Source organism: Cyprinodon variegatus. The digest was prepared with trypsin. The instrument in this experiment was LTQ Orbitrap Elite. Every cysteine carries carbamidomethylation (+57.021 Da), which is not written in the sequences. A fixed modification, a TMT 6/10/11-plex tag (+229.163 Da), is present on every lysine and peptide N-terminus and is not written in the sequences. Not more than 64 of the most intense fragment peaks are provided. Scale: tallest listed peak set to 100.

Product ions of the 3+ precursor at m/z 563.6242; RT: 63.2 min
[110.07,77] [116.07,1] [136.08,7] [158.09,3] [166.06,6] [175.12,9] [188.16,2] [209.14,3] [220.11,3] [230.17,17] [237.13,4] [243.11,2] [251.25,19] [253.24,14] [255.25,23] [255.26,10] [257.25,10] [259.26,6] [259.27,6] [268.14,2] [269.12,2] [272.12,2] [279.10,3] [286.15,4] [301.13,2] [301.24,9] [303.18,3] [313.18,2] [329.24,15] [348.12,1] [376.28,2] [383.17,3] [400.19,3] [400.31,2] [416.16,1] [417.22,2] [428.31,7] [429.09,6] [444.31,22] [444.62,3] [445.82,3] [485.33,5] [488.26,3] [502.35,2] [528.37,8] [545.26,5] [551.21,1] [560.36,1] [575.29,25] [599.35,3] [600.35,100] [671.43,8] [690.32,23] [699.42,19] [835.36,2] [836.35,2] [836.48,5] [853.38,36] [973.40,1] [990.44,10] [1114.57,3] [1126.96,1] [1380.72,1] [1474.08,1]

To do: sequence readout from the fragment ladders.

The 3+ precursor ion, m/z 563.6242, has neutral mass 1687.851 Da.

y series read C-terminus first; origin at water plus a proton (19.018):
y1 175.12: +156.10 = R
y2 303.18: +128.06 = Q
y3 417.22: +114.04 = N
y4 488.26: +71.04 = A
y5 575.29: +87.03 = S
y6 690.32: +115.03 = D
y7 853.38: +163.06 = Y
y8 990.44: +137.06 = H
From: last y ion; to: whole peptide (MH+); difference: 698.42 = an open gap

Starting from a proton (1.007), the b series reads from the N-terminus:
b1 329.24: +328.23 = V with the terminal +229.16
b2 428.31: +99.07 = V
b3 485.33: +57.02 = G
b4 600.35: +115.02 = D
b5 699.42: +99.07 = V
b6 836.48: +137.06 = H
b8 1114.57: +278.09 = maybe D + Y, or F + M, or M + M(+15.99); order not shown

Result: VVGDVHYDSANQR, 1687.848 Da (calculated).

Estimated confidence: high
Fragment matches: {"imm(H)": 110.07, "imm(Y)": 136.08, "y1-NH3": 158.09, "y1": 175.12, "internal VH-CO": 209.14, "tag ion": 230.17, "internal VH": 237.13, "internal NQ": 243.11, "internal VGD": 272.12, "internal YD": 279.10, "y2-NH3": 286.15, "internal HY": 301.13, "a1": 301.24, "y2": 303.18, "b1": 329.24, "y3-NH3": 400.19, "a2": 400.31, "internal HYD": 416.16, "y3": 417.22, "b2": 428.31, "b3": 485.33, "y4": 488.26, "y9^2": 545.26, "y5": 575.29, "b4": 600.35, "a5": 671.43, "y6": 690.32, "b5": 699.42, "y7-H2O": 835.36, "y7-NH3": 836.35, "b6": 836.48, "y7": 853.38, "y8-NH3": 973.40, "y8": 990.44, "b8": 1114.57}